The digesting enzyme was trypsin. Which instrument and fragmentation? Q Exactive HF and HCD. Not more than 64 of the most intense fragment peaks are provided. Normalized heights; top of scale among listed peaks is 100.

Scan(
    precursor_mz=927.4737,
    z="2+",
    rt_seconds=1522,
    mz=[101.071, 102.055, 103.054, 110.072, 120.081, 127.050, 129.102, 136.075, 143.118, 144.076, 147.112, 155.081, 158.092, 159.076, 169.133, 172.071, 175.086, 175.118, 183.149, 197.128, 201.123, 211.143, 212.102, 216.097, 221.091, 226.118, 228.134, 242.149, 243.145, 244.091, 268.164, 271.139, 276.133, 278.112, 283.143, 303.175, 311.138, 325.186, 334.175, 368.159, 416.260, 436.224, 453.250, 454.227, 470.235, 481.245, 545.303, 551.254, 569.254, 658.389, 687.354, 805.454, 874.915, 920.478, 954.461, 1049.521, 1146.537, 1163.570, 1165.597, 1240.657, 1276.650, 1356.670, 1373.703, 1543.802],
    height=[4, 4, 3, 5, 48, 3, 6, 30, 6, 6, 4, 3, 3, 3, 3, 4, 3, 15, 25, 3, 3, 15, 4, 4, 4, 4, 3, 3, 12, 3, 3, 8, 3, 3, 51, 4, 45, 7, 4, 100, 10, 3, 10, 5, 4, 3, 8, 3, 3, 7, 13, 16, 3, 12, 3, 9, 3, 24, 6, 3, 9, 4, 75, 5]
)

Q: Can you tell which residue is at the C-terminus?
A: Arginine (R)

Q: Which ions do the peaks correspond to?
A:
101.071 → immonium Q
102.055 → immonium E
120.081 → immonium F
136.075 → immonium Y
158.092 → y1-NH3
175.118 → y1
183.149 → LP-CO internal
211.143 → LP internal
216.097 → NE-CO internal
221.091 → YG internal
228.134 → LN internal
242.149 → LQ internal
244.091 → NE internal
268.164 → GLP internal
283.143 → a2
303.175 → y2
311.138 → b2
325.186 → PLN internal
334.175 → YGL internal
368.159 → b3
416.260 → y3
453.250 → a4
454.227 → PLNE internal
481.245 → b4
545.303 → y4
569.254 → PLNED internal
658.389 → y5
687.354 → y11^2
805.454 → y6
920.478 → y7
1049.521 → y8
1146.537 → y9-NH3
1163.570 → y9
1276.650 → y10
1356.670 → y11-NH3
1373.703 → y11
1543.802 → y13

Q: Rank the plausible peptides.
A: FYGLPLNEDFIELQR
Match confidence: almost certain, 99%
Not ruled out: none in contention